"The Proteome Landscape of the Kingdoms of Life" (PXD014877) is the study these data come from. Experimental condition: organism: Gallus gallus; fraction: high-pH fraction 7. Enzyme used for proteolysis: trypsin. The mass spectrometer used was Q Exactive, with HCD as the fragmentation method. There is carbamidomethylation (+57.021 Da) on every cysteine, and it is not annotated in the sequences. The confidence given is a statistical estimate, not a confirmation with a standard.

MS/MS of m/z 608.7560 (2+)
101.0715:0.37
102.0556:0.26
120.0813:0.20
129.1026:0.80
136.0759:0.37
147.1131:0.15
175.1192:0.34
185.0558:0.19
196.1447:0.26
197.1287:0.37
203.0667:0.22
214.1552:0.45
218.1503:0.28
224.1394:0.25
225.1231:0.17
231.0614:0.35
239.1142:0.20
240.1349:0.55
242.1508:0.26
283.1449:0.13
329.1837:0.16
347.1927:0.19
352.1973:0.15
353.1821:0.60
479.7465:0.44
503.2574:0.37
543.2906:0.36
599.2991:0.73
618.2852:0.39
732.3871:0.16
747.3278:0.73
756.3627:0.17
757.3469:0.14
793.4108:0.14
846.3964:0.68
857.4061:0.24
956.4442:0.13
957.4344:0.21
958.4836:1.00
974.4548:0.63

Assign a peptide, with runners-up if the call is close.
DDETM(+15.99)YVEAK
Probability: 0.98

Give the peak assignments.
imm(E)	102.0556
y1-H2O	129.1026
imm(Y)	136.0759
y1	147.1131
a2	203.0667
y2	218.1503
b2	231.0614
y3-H2O	329.1837
y3	347.1927
y6	756.3627
y7-CH4SO	793.4108
y7	857.4061
Looks chimeric with: QLQVEDAQER (2+, m/z 608.30): y1 175.1192, b2 242.1508, y4 503.2574, y5 618.2852, y6 747.3278, y7 846.3964, y8 974.4548